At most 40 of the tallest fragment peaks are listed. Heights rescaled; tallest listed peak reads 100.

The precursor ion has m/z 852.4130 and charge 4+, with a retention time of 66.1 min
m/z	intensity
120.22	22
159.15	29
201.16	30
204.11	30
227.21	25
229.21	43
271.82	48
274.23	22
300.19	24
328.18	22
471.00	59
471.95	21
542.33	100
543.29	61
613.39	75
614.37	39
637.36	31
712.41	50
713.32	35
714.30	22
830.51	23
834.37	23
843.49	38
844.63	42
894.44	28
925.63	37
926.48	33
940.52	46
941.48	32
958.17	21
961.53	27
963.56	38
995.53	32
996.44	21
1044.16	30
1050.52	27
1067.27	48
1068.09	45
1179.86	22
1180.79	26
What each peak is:
274.23 y2 +VR
542.33 y5 +PGN
271.82 y5(2+)
613.39 y6 +A
712.41 y7 +V
843.49 y8 +M
940.52 y9 +P
471.00 y9(2+)
1067.27 y21(2+)
229.21 b2 +VQ[Deamidated]
300.19 b3 +A
830.51 b8
201.16 a2
120.22 F immonium
614.37 y6+i
941.48 y9+i
Call: VQ[Deamidated]ALNDMGFAPEPAVVMGHSGEDLPMVAPGNVR (very likely)
Precursor mass error: +2.1 ppm; Explained intensity: 49%; Cleavages seen: 10 of 32; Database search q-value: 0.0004

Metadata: Species of origin: Homo sapiens. Experimental condition: material: cerebrospinal fluid; clinical group: non-pregnant. Digestion protease: trypsin. Instrument: Orbitrap Fusion Lumos; fragmentation: HCD. Fragments were measured at unit resolution, so match them within 0.5 m/z.